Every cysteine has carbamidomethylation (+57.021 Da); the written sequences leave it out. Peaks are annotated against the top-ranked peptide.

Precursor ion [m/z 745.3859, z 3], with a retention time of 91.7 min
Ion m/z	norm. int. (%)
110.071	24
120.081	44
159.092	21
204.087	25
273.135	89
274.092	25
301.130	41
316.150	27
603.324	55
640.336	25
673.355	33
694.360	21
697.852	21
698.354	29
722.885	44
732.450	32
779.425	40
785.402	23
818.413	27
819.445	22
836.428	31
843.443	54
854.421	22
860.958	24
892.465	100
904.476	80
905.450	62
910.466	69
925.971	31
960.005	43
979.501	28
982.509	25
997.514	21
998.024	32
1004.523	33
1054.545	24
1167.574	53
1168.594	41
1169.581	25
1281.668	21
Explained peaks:
  979.501 y8
  910.466 y15++
  960.005 y16++
  640.336 y16+++
  673.355 y17+++
  316.150 b3
  110.071 imm H
  120.081 imm F
First choice: TDVVAEKDLFHCVSFTLPR (0.45); else another sequence or form (0.55)

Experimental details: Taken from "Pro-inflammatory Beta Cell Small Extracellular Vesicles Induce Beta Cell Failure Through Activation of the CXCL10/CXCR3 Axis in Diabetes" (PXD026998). The material is from Mus musculus. Conditions of this sample: strain: MIN6; material: small extracellular vesicles from beta cells; treatment: pro-inflammatory cytokines. Proteins were cut into peptides with trypsin. Tandem mass spectra were obtained on Orbitrap Fusion Lumos by means of HCD fragmentation.